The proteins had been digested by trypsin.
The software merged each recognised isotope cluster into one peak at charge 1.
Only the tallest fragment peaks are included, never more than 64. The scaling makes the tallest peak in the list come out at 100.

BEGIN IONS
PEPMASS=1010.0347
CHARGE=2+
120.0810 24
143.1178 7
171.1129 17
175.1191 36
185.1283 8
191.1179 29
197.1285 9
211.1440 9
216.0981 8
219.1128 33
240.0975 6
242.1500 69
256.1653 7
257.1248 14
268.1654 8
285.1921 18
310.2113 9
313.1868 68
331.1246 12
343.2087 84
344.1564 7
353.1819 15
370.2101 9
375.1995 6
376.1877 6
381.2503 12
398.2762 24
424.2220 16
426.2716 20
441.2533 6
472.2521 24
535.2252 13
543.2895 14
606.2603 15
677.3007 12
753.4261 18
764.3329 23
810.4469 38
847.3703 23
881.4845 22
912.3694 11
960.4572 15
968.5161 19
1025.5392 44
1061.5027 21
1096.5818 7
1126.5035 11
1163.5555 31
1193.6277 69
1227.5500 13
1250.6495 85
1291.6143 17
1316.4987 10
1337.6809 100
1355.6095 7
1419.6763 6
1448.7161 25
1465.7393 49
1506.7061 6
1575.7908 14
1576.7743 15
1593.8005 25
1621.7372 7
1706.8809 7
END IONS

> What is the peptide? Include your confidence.
GLAALQQSGPAGSAGPLAEPAR
Chance of being right: 0.99

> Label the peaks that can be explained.
143.12 a2, 171.11 b2, 175.12 y1, 185.13 internal LA, 211.14 internal PL, 216.10 internal QS, 242.15 b3, 256.17 internal LAA, 257.12 internal QQ, 268.17 internal GPL, 285.19 a4, 313.19 b4, 343.21 y3, 344.16 internal QQS, 370.21 internal LQQ, 398.28 a5, 426.27 b5, 472.25 y4, 543.29 y5, 753.43 y7, 810.45 y8, 881.48 y9, 968.52 y10, 1025.54 y11, 1096.58 y12, 1193.63 y13, 1250.65 y14, 1337.68 y15, 1448.72 y16-NH3, 1465.74 y16, 1575.79 y17-H2O, 1576.77 y17-NH3, 1593.80 y17, 1706.88 y18

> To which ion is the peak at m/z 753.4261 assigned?
m/z 753.4261 is labelled y7, which refers to the last 7 residues (PLAEPAR), charge 1+.

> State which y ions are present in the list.
y1, y3, y4, y5, y7, y8, y9, y10, y11, y12, y13, y14, y15, y16, y17 and y18.

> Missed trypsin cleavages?
There are none.

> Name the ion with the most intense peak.
m/z 1337.6809 is identified as y15, representing the last 15 residues (SGPAGSAGPLAEPAR), charge 1+.